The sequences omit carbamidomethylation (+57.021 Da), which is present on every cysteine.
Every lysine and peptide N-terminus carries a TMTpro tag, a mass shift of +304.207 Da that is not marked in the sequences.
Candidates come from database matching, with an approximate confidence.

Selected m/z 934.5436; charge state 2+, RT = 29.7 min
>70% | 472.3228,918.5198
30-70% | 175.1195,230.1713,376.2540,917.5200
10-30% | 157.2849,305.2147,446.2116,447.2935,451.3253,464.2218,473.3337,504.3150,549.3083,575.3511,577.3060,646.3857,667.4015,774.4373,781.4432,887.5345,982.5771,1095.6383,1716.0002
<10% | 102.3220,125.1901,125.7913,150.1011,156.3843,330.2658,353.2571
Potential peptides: {"AAGAAQLTVNSEK": "high, 99%"}
Mods: only the fixed ones
Elemental formula: C68[13C]14H140N18[15N]4O26
Calculated monoisotopic mass: 1867.0660 Da
Error: +3.5 ppm
Share of listed intensity explained: 29%
Cleavages seen: 9 of 12
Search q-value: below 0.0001
Protein match: AP-3 complex subunit beta-2 (Ap3b2, Q9JME5)
Residues: 1053-1065
Organism: Mus musculus
Neutral mass: 1867.073 Da
Fragment annotation: 305.2147 -> whole tag, 376.2540 -> b_1, 447.2935 -> b_2, 451.3253 -> y_1, 504.3150 -> b_3, 575.3511 -> b_4, 646.3857 -> b_5, 667.4015 -> y_3, 781.4432 -> y_4, 887.5345 -> b_7

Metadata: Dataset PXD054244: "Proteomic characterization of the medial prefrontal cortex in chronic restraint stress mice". The sample comes from Mus musculus. Conditions of this sample: material: medial prefrontal cortex. Cleaved with trypsin. The peptides were measured on Orbitrap Fusion Lumos.